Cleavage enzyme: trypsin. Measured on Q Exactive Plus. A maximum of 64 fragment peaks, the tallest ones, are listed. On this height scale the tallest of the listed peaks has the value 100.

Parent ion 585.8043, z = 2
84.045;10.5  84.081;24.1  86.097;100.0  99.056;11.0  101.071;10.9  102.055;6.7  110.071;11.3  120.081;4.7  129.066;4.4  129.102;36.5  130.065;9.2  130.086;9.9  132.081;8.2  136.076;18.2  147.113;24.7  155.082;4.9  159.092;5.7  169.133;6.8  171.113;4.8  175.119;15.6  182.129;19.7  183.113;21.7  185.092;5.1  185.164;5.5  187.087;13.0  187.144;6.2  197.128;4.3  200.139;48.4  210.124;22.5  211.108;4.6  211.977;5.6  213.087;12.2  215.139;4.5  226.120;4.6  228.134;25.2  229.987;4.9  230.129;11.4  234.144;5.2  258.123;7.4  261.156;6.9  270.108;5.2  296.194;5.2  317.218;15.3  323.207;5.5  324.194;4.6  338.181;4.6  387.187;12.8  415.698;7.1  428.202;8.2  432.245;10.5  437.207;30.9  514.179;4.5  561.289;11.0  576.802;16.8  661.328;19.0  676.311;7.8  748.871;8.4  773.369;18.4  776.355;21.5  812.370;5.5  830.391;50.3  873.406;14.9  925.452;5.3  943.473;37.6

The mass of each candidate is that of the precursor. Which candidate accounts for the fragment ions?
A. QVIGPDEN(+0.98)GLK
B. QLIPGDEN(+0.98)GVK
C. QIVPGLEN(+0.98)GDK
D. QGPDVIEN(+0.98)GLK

A - QVIGPDEN(+0.98)GLK. The b and y ions that match come to 11 for A, 1 for B, 4 for C and 4 for D.

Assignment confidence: 99%
Fragment ions:
* 84.045 = immonium E-H2O
* 84.081 = immonium K-NH3
* 86.097 = immonium L/I
* 101.071 = a1
* 102.055 = immonium E
* 129.102 = y1-H2O
* 130.086 = y1-NH3
* 147.113 = y1
* 155.082 = GP internal
* 171.113 = IG internal
* 185.092 = PD-CO internal
* 200.139 = a2
* 210.124 = b2-H2O
* 211.108 = b2-NH3
* 213.087 = PD internal
* 228.134 = b2
* 270.108 = GPD internal
* 317.218 = y3
* 323.207 = b3-H2O
* 324.194 = b3-NH3
* 387.187 = y7^2+
* 415.698 = y8^2+
* 432.245 = y4
* 514.179 = PDEN(+0.98)G internal
* 561.289 = y5
* 576.802 = parent-H2O^2+
* 676.311 = y6
* 773.369 = y7
* 830.391 = y8
* 943.473 = y9